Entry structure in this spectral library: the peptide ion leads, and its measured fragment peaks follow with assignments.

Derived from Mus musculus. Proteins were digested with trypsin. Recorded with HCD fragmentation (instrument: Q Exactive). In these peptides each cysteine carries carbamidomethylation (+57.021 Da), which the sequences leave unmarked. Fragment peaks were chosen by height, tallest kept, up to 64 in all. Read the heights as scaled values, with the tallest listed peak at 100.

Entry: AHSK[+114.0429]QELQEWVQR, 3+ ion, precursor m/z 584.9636
129.102, 7.9
130.065, 5.4
131.118, 4.9
136.075, 18.7
136.086, 4.9
147.113, 6.2
159.091, 21.2 imm(W)
166.061, 7.4
175.119, 21.8 y1
181.108, 14.6 a2
187.143, 5.6
192.077, 17.3
209.103, 64.1 b2
215.139, 5.2
232.140, 5.4
242.148, 4.3 int(LQ)
249.641, 6.0
258.108, 6.7 int(QE)
278.153, 6.1
286.152, 19.0 y2-NH3
303.177, 24.7 y2
388.199, 4.4
389.249, 5.0
389.678, 5.4 b6-NH3²⁺
402.244, 46.4 y3
414.209, 7.6 y6-H2O²⁺
423.218, 4.5 y6²⁺
431.729, 17.2
432.225, 7.5
440.734, 42.1
454.728, 5.2 b7²⁺
463.241, 6.7
557.761, 5.2
588.324, 75.7 y4
666.333, 7.8 b5
699.361, 7.2 y5-H2O
700.356, 5.7
717.367, 100.0 y5
731.449, 6.2
738.359, 5.2
795.376, 20.8 b6
827.417, 5.9 y6-H2O
828.399, 38.2 y6-NH3
845.426, 88.0 y6
908.457, 8.5 b7
958.518, 6.3 y7
1215.590, 5.0
Probability: 99%

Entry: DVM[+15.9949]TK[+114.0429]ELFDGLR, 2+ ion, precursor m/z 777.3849
110.071, 26.1
120.080, 16.8 imm(F)
129.102, 28.7
136.075, 22.0
143.117, 19.3 int(GL-CO)
147.111, 6.4
171.112, 23.9 int(GL)
175.118, 45.0 y1
182.080, 15.5
183.112, 5.7
185.164, 16.4
187.107, 48.8 a2
201.122, 5.5
215.102, 38.5 b2
233.164, 6.4
239.102, 5.8
249.089, 6.1 int(M[+15.9949]T)
275.105, 7.7
288.202, 5.3 y2
300.155, 17.9
345.224, 88.2 y3
362.137, 42.7 b3
445.178, 6.0 b4-H2O
460.249, 42.1 y4
473.232, 5.5 int(TK[+114.0429]E)
491.228, 6.5 int(M[+15.9949]TK[+114.0429])
532.280, 5.6
546.294, 8.8 y8²⁺
596.816, 16.3 y9²⁺
607.317, 59.3 y5
613.316, 17.5
620.817, 5.4
621.316, 7.0
638.336, 28.1 y10-CH4SO²⁺
641.821, 5.5
661.331, 19.3 y10-H2O²⁺
670.335, 43.4 y10²⁺
688.361, 20.0
711.351, 5.7 y11-NH3²⁺
719.871, 5.4 y11²⁺
720.399, 73.2 y6
720.865, 8.7
731.366, 7.9
731.668, 8.6
736.380, 6.2
736.865, 5.8
745.383, 8.7 p-CH4SO²⁺
768.376, 20.4 p-H2O²⁺
818.400, 6.8
831.432, 5.5 y7-H2O
833.472, 5.1
849.444, 100.0 y7
933.016, 5.9
947.459, 6.2
981.456, 7.8
982.464, 22.4
1053.503, 14.9
1091.582, 56.0 y8
1154.547, 24.3
1174.606, 5.4
1192.628, 79.3 y9
1275.660, 6.5 y10-CH4SO
1276.690, 5.1
1339.670, 6.5 y10
Probability: 99%

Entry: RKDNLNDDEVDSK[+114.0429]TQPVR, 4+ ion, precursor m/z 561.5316
175.119, 34.5 y1
186.124, 3.1 y3²⁺
203.066, 3.4 int(DS)
230.077, 3.3 int(DN)
230.114, 3.4 int(TQ)
231.061, 3.2 int(DD)
245.077, 5.3 int(DE)
287.135, 3.1
300.185, 26.4
305.668, 10.5 b5-NH3²⁺
340.181, 6.9
348.693, 7.4
354.177, 6.7
354.214, 8.7 y3-NH3
360.103, 6.1 int(DDE)
362.691, 2.9 b6-NH3²⁺
367.700, 10.0
371.203, 4.0 b6²⁺
371.240, 100.0 y3
400.230, 8.7 b3
408.242, 5.6
428.717, 10.5 b7²⁺
465.259, 7.0 y7²⁺
474.147, 2.9 int(NDDE)
477.719, 7.2 b8-NH3²⁺
481.288, 7.4 y4-H2O
482.274, 10.3 y4-NH3
486.229, 26.3 b8²⁺
497.248, 3.1 b4-NH3
499.300, 31.9 y4
501.267, 7.2
513.772, 3.1 y8-H2O²⁺
514.272, 11.7 b4
515.283, 3.4
536.759, 2.8
541.746, 3.0 b9-H2O²⁺
542.239, 9.2 b9-NH3²⁺
550.752, 21.6 b9²⁺
583.331, 2.8
586.788, 3.4
599.365, 6.2 a5
600.351, 85.5 y5
600.790, 7.0
611.286, 2.8
615.309, 3.2
627.356, 9.1 b5
637.331, 7.3
649.285, 7.6 b11-NH3²⁺
657.799, 31.4 b11²⁺
670.352, 3.1
692.308, 8.7 b12-H2O²⁺
699.369, 8.7
700.824, 9.0
701.323, 11.3 b12²⁺
709.830, 16.4
734.391, 9.4
741.395, 8.2 b6
751.860, 3.2 y12²⁺
842.477, 3.4 y6
856.424, 2.9 b7
929.518, 9.6 y7
971.453, 8.1 b8
1044.541, 9.1 y8
1100.504, 12.0 b9
Probability: 99%

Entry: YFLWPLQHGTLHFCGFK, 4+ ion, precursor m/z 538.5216
159.092, 52.8 imm(W)
170.060, 8.5
174.054, 2.0
183.149, 20.5 int(PL-CO)
187.087, 14.3
211.144, 11.6 int(PL)
233.165, 18.0 int(FL-CO)
261.159, 6.8 int(FL)
272.176, 32.7 int(LW-CO)
283.144, 100.0 a2
294.181, 2.1 y2
299.063, 2.3
300.171, 11.5 int(LW)
301.059, 3.4
311.139, 33.5 b2
339.201, 19.4 int(PLQ)
351.205, 6.6 y3
365.128, 3.6 int(FCG)
398.184, 7.6 y6²⁺
407.205, 2.0
424.222, 3.5 b3
428.745, 2.6
442.737, 3.4
448.266, 2.9
476.260, 5.3 int(PLQH)
508.925, 3.0
511.233, 16.1 y4
514.594, 27.2 y13³⁺
527.261, 2.2
533.759, 2.5 y9²⁺
570.943, 16.9
576.622, 2.7 y14³⁺
602.290, 23.9 y10²⁺
624.800, 8.6
634.329, 3.2 int(PLQHGT)
648.802, 5.3
657.311, 17.8 y11-H2O²⁺
657.804, 20.0 y11-NH3²⁺
658.305, 38.0 y5
666.319, 6.6 y11²⁺
684.338, 3.1
684.843, 6.0
698.336, 2.2
707.343, 5.6
709.321, 2.9
722.860, 13.5 y12²⁺
731.562, 2.8
737.298, 2.7
747.413, 7.1
762.376, 9.6 y13-H2O²⁺
771.388, 87.6 y13²⁺
771.529, 2.8
795.355, 15.0 y6
864.429, 7.6 y14²⁺
884.479, 6.0
908.447, 2.0 y7
916.464, 2.2
1009.479, 2.0
1031.529, 2.2
1048.498, 2.0 y9-H2O
1066.515, 26.4 y9
1203.571, 20.5 y10
1314.613, 2.4 y11-NH3
1331.638, 2.0 y11
Probability: 99%